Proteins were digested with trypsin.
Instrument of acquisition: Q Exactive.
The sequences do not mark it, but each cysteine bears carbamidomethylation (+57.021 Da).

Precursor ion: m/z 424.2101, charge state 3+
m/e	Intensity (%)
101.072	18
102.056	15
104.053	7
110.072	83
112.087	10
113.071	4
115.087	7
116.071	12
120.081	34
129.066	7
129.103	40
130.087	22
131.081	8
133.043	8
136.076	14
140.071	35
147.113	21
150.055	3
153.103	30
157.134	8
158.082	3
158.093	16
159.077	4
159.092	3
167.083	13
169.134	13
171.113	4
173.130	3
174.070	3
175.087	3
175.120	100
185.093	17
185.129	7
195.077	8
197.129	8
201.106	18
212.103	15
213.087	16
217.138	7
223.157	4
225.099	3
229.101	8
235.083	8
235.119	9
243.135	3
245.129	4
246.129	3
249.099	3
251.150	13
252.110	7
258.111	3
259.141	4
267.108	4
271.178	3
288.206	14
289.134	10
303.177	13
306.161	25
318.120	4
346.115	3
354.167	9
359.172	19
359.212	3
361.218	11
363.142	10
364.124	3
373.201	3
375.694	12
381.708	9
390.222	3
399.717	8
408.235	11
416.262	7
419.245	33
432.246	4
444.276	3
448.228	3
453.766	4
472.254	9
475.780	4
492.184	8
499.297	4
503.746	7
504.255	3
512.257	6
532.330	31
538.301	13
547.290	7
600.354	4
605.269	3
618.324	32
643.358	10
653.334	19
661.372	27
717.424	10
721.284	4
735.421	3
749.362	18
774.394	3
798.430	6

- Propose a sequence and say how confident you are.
  - ETQNHELLMR (prob. 0.99)

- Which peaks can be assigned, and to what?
  * 175.12 = y1
* 110.07 = imm. H
* 419.25 = y3
* 532.33 = y4
* 661.37 = y5
* 306.16 = y2
* 101.07 = imm. Q
* 158.09 = y1-NH3
* 213.09 = b2-H2O
* 102.06 = a1
* 112.09 = imm. R-NH3
* 643.36 = y5-H2O
* 289.13 = y2-NH3
* 399.72 = y6²⁺
* 104.05 = imm. M
* 512.26 = y8-NH3²⁺
* 798.43 = y6
* 448.23 = y7-NH3²⁺

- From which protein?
  ethanolamine kinase (NCU02726, Q7SGC3), residues 119 to 128.

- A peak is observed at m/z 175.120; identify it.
  The signal at m/z 175.120 is annotated y1: the last residue (R), charge 1+.

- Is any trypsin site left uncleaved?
  No missed sites.